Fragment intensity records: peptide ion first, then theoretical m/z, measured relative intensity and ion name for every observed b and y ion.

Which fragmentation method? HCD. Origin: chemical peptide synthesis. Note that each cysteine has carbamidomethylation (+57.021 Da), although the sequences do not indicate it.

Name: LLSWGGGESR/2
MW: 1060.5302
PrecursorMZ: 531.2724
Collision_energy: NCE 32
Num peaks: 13
175.119 3 y1
227.175 26 b2
262.151 4 y2
314.207 8 b3
374.672 4 y7 2+
418.188 2 y8 2+
448.215 2 y4
474.730 1 y9 2+
505.237 12 y5
562.258 69 y6
748.337 28 y7
835.369 100 y8
948.453 9 y9

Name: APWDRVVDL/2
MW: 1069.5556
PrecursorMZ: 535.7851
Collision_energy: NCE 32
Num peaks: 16
132.102 14 y1
169.097 16 b2
247.129 23 y2
346.197 1 y3
355.176 2 b3
412.724 3 b7 2+
470.238 5 b8 2+
500.267 80 y8 2+
601.367 8 y5
626.305 7 b5
716.394 40 y6
725.373 13 b6
824.441 17 b7
902.473 100 y7
939.468 14 b8
999.526 13 y8

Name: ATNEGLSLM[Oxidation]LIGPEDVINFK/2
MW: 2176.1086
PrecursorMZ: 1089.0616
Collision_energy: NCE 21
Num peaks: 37
147.113 3 y1
287.135 1 b3
294.181 8 y2
408.224 20 y3
416.178 3 b4
473.199 3 b5
521.308 9 y4
586.283 10 b6
620.377 3 y5
673.315 5 b7
696.366 1 y12 2+
735.404 3 y6
786.399 5 b8
852.966 1 y15 2+
864.446 1 y7
881.476 2 y16 2+
933.435 8 b9
945.998 3 y17 2+
961.499 23 y8
1003.019 4 y18 2+
1018.520 100 y9
1046.519 14 b10
1053.543 1 y19 2+
1131.604 21 y10
1159.603 33 b11
1216.624 8 b12
1244.688 11 y11
1391.724 13 y12
1442.720 1 b14
1504.808 5 y13
1557.746 1 b15
1591.840 12 y14
1656.815 2 b16
1704.924 1 y15
1761.946 2 y16
1769.899 3 b17
1883.942 1 b18

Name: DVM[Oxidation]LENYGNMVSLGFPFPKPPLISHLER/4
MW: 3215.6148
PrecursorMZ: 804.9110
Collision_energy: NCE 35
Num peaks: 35
175.119 22 y1
215.103 25 b2
304.162 2 y2
321.172 3 y5 2+
362.138 51 b3
417.246 5 y3
475.222 12 b4
482.782 8 y8 2+
531.309 91 y9 2+
554.305 6 y4
595.356 4 y10 2+
604.265 10 b5
641.337 12 y5
643.883 14 y11 2+
717.417 6 y12 2+
718.308 3 b6
754.421 9 y6
765.943 23 y13 2+
839.477 6 y14 2+
867.505 6 y7
867.988 16 y15 2+
881.371 8 b7
924.530 9 y16 2+
964.557 19 y8
968.046 27 y17 2+
1017.580 8 y18 2+
1052.435 5 b9
1061.610 100 y9
1083.101 4 y19 2+
1168.633 3 y21 2+
1183.476 5 b10
1189.705 7 y10
1286.758 37 y11
1433.826 6 y12
1530.879 17 y13

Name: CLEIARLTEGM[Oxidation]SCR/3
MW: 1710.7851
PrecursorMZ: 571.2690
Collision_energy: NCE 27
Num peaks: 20
175.119 3 y1
274.122 16 b2
372.197 1 b6 2+
403.165 9 b3
422.182 2 y3
428.739 1 b7 2+
479.263 1 b8 2+
516.249 1 b4
543.784 1 b9 2+
563.261 4 y9 2+
569.217 1 y4
598.779 19 y10 2+
626.238 5 y5
655.321 32 y11 2+
719.842 100 y12 2+
743.387 1 b6
755.281 3 y6
776.385 13 y13 2+
856.329 1 y7
969.413 1 y8

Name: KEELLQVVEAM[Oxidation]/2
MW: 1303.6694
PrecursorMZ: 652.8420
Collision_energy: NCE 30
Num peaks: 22
166.053 100 y1
237.090 88 y2
258.145 4 b2
307.181 1 b5 2+
366.133 16 y3
371.211 5 b6 2+
387.187 4 b3
420.745 7 b7 2+
465.201 17 y4
470.279 4 b8 2+
500.271 8 b4
534.800 2 b9 2+
564.270 7 y5
570.319 1 b10 2+
613.356 16 b5
692.328 4 y6
741.414 18 b6
805.412 2 y7
840.483 30 b7
939.551 21 b8
1068.594 15 b9
1139.631 9 b10

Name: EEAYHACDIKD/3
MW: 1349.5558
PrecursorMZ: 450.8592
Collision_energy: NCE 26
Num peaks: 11
134.045 17 y1
262.140 33 y2
375.224 52 y3
429.692 66 y7 2+
490.251 11 y4
511.224 85 y8 2+
546.743 100 y9 2+
611.264 9 y10 2+
650.281 15 y5
721.319 41 y6
858.377 17 y7

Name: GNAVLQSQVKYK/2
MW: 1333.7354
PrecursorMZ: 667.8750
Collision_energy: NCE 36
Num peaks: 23
147.113 7 y1
172.072 61 b2
243.109 100 b3
310.176 18 y2
342.177 16 b4
438.271 22 y3
440.748 1 y7 2+
455.261 3 b5
497.290 4 y8 2+
537.340 11 y4
546.824 2 y9 2+
582.343 1 y10 2+
583.320 1 b6
665.398 4 y5
670.352 1 b7
752.430 24 y6
798.410 1 b8
880.489 16 y7
897.479 1 b9
993.573 35 y8
1092.641 6 y9
1163.678 2 y10
1188.637 1 b11

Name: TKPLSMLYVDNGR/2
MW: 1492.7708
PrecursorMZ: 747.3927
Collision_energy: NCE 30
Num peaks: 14
175.119 5 y1
230.150 26 b2
346.183 17 y3
461.210 4 y4
560.279 11 y5
632.821 44 y11 2+
696.869 6 y12 2+
723.342 32 y6
771.443 3 b7
836.426 24 y7
967.467 18 y8
1054.499 51 y9
1167.583 16 y10
1264.635 100 y11

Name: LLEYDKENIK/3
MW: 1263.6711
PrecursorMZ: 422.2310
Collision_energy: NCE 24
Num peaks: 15
147.113 7 y1
227.175 12 b2
260.197 2 y2
316.192 2 y5 2+
373.706 2 y6 2+
374.240 2 y3
455.237 21 y7 2+
503.282 4 y4
519.759 77 y8 2+
576.301 100 y9 2+
631.377 5 y5
746.404 9 y6
909.468 10 y7
1005.489 3 b8
1038.510 2 y8

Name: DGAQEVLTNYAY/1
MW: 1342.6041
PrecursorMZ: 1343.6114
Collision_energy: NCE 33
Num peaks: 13
173.056 10 b2
182.081 1 y1
244.093 28 b3
253.118 2 y2
372.151 38 b4
416.182 3 y3
501.194 100 b5
600.262 64 b6
631.272 1 y5
713.346 19 b7
814.394 8 b8
928.437 2 b9
1091.500 10 b10

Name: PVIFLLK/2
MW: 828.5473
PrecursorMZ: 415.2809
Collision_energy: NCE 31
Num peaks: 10
147.113 39 y1
197.128 59 b2
260.197 36 y2
310.213 25 b3
373.281 20 y3
457.281 31 b4
520.349 32 y4
570.365 13 b5
633.433 100 y5
732.502 54 y6

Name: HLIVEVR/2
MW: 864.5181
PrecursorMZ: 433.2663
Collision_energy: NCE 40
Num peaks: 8
175.119 100 y1
251.150 68 b2
274.187 49 y2
364.234 6 b3
403.230 6 y3
502.298 16 y4
615.382 52 y5
728.466 37 y6

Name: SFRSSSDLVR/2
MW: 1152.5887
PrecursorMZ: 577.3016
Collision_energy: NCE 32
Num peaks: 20
175.119 70 y1
235.108 11 b2
274.187 3 y2
283.140 3 b5 2+
384.170 4 b7 2+
387.271 79 y3
391.209 13 b3
440.712 4 b8 2+
460.251 4 y8 2+
478.241 3 b4
502.298 2 y4
533.786 2 y9 2+
565.273 1 b5
589.330 6 y5
652.305 2 b6
676.362 15 y6
763.394 47 y7
767.332 100 b7
880.416 38 b8
979.484 26 b9